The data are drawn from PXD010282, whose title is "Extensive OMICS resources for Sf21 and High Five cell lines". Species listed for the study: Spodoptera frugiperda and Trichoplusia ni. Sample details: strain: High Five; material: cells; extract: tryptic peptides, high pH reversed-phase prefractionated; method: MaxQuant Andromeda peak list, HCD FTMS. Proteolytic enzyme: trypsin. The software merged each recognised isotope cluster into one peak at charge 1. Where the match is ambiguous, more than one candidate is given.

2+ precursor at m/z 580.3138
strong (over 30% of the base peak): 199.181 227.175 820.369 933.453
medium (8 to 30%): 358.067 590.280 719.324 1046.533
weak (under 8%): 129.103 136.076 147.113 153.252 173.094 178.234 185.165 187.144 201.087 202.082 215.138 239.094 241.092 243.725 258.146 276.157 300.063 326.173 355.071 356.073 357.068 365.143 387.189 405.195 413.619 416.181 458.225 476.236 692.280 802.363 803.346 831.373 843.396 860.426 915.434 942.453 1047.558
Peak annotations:
147.11  y1 +K
276.16  y2 +E
405.20  y3 +E
476.24  y4 +A
590.28  y5 +N
719.32  y6 +E
820.37  y7 +T
933.45  y8 +I
1046.53  y9 +L
227.18  b2 +LL
129.10  y1-H2O
258.15  y2-H2O
387.19  y3-H2O
458.23  y4-H2O
802.36  y7-H2O
803.35  y7-NH3
915.43  y8-H2O
199.18  a2
187.14  int IT-CO
201.09  int AE
215.14  int IT
416.18  int TENA
Peptide: LLITENAEEK, 99%
Theoretical neutral mass: 1158.6132 Da
Precursor error: -0.1 ppm
Matched intensity: 84%
Bond coverage: 9 of 9
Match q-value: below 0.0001
Protein match: Squamous cell carcinoma antigen recognized by T-cells 3 (LOC113502965, A0A7E5WJP9)
Residues: 264-273
Residues whose order the peaks leave open: none